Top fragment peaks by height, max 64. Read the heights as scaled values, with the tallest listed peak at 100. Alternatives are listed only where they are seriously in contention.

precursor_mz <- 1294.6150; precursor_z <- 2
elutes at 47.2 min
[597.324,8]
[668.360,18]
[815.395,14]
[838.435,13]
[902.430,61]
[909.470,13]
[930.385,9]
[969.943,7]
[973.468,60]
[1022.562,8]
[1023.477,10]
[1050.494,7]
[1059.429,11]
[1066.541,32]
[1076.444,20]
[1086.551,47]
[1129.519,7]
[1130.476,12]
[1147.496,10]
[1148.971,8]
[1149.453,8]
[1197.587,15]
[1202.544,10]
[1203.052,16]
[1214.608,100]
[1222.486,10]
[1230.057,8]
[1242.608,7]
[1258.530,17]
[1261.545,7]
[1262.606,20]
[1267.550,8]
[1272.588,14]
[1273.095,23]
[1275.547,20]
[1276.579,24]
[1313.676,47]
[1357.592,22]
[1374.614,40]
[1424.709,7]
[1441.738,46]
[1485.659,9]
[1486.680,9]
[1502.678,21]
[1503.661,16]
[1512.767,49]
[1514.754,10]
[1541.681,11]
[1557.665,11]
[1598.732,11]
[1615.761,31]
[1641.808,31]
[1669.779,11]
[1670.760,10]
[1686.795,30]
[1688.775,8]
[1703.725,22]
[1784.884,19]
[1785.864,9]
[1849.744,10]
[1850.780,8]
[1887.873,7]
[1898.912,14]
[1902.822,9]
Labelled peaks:
597.324 → y5
668.360 → y6
815.395 → y7
838.435 → y8-CH4SO
902.430 → y8
909.470 → y9-CH4SO
930.385 → b8-NH3
973.468 → y9
1059.429 → b9-NH3
1076.444 → b9
1086.551 → y10
1130.476 → b10-NH3
1147.496 → b10
1197.587 → y11-NH3
1202.544 → y21 2+
1203.052 → y21 2+ 13C
1214.608 → y11
1258.530 → b11-NH3
1262.606 → prec-CH4SO 2+
1275.547 → b11
1313.676 → y12
1357.592 → b12-NH3
1374.614 → b12
1424.709 → y13-NH3
1441.738 → y13
1485.659 → b13-NH3
1502.678 → b13
1512.767 → y14
1598.732 → b14-NH3
1615.761 → b14
1641.808 → y15
1669.779 → b15-NH3
1686.795 → b15
1784.884 → y16
1898.912 → y17
Plausible peptides: {"LAFNDENE(+14.02)EAQVQLASM(+15.99)AYTSVK": "probable"}
Modifications: methylation on E8 and oxidation on M17
Molecular formula: C111H174N28O41S
Precursor mass error: +1.6 ppm
Bond coverage: 14 of 22
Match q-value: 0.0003
Neutral mass: 2587.215 Da
Order not fixed by the main ion series: L1-A2, F3-E6, Y19-K23

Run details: The sample comes from Prevotella intermedia ATCC 25611 = DSM 20706. Conditions of this sample: strain: ATCC 25611. Protease used: trypsin. The instrument used was Orbitrap Fusion Lumos.